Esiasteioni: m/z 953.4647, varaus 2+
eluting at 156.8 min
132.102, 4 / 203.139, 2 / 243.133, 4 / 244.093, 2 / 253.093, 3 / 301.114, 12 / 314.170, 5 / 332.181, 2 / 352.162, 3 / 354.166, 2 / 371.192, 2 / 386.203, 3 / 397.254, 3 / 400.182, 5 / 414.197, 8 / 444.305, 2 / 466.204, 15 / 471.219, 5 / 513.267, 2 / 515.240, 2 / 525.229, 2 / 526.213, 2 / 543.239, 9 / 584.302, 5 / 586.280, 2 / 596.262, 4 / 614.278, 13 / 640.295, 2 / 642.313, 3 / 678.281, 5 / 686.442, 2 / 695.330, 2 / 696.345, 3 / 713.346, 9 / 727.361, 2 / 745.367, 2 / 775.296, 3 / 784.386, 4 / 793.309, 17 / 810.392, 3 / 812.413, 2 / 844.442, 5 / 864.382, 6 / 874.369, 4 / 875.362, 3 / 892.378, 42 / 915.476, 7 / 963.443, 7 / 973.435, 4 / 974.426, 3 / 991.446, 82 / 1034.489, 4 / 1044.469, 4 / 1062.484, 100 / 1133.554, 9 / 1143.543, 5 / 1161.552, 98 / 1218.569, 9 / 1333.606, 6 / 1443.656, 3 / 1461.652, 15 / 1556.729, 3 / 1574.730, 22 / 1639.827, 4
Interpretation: HDVNPDDVVAVGDQIEAL
Confidence: 0.99
Other possibilities: nothing close
PTMs: none | Elemental formula: C81H128N22O31 | Monoisotopic mass: 1904.9116 Da | Precursor error: +1.7 ppm | Matched intensity: 85% | Backbone bonds with an ion: 15 of 17
Interpreted peaks:
m/z 132.102: y1
m/z 203.139: y2
m/z 243.133: internal-IE
m/z 244.093: internal-DQ
m/z 253.093: b2
m/z 301.114: internal-GDQ
m/z 314.170: y3-H2O
m/z 332.181: y3
m/z 352.162: b3
m/z 371.192: internal-QIE
m/z 400.182: internal-VGDQ
m/z 414.197: internal-GDQI
m/z 466.204: b4
m/z 678.281: b6
m/z 727.361: y7-H2O
m/z 745.367: y7
m/z 775.296: b7-H2O
m/z 793.309: b7
m/z 844.442: y8
m/z 864.382: a8
m/z 874.369: b8-H2O
m/z 892.378: b8
m/z 915.476: y9
m/z 973.435: b9-H2O
m/z 974.426: b9-NH3
m/z 991.446: b9
m/z 1034.489: a10
m/z 1044.469: b10-H2O
m/z 1062.484: b10
m/z 1133.554: a11
m/z 1143.543: b11-H2O
m/z 1161.552: b11
m/z 1218.569: b12
m/z 1333.606: b13
m/z 1443.656: b14-H2O
m/z 1461.652: b14
m/z 1556.729: b15-H2O
m/z 1574.730: b15

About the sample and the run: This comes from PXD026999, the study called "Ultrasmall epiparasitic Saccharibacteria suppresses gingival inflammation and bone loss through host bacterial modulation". Organism(s): Schaalia odontolytica. Sample details: material: cell wall; medium: brain heart infusion (BHI) broth; time: 24 h growth; extract: mutanolysin-released cell wall proteins. Proteins were cut into peptides with trypsin. Instrument: Orbitrap Fusion.